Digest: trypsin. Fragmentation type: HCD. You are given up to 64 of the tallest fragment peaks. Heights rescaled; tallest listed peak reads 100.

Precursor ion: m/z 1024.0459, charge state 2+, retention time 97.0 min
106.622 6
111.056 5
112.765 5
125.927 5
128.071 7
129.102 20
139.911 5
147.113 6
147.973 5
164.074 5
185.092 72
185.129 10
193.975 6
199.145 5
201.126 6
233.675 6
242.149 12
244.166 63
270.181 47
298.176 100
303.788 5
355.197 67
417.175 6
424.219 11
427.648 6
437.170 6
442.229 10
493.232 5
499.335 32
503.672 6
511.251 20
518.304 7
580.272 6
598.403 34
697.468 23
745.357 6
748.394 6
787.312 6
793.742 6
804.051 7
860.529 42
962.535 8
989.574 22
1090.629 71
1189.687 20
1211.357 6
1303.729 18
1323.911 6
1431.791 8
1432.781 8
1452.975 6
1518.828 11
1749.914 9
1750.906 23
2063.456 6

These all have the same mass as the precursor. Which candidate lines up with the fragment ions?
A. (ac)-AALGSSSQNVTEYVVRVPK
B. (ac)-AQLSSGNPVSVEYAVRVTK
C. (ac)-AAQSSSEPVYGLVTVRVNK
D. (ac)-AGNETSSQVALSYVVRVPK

A, namely (ac)-AALGSSSQNVTEYVVRVPK.

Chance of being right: 99%
What each peak is:
147.113 y1
244.166 y2
499.335 y4
598.403 y5
697.468 y6
860.529 y7
989.574 y8
1090.629 y9
1189.687 y10
1303.729 y11
1431.791 y12
1518.828 y13
1749.914 y16
185.092 b2
298.176 b3
355.197 b4
442.229 b5
129.102 y1-18
424.219 b5-18
511.251 b6-18
270.181 a3
185.129 int. AL
199.145 int. VV
242.149 int. ALG
417.175 int. SSQN
493.232 int. VTEY